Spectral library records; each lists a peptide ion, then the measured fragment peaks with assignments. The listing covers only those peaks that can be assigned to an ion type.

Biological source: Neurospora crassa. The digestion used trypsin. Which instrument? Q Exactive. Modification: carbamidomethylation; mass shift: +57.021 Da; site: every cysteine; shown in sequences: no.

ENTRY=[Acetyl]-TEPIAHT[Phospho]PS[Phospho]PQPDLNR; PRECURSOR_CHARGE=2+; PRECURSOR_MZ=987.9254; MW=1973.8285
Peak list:
102.056 ; intensité 232 = imm E
110.072 ; intensité 426 = imm H
175.119 ; intensité 557 = y1
183.149 ; intensité 455 = internal-PI-CO
211.144 ; intensité 237 = internal-PI
255.099 ; intensité 264 = b2-H2O
282.181 ; intensité 304 = internal-PIA
289.161 ; intensité 272 = y2
370.162 ; intensité 338 = b3
402.246 ; intensité 811 = y3
483.245 ; intensité 290 = b4
614.327 ; intensité 717 = y5
691.339 ; intensité 185 = b6
774.381 ; intensité 441 = b7-H3PO4
839.438 ; intensité 918 = y7
1005.512 ; intensité 999 = y9-H3PO4
Reliability: firm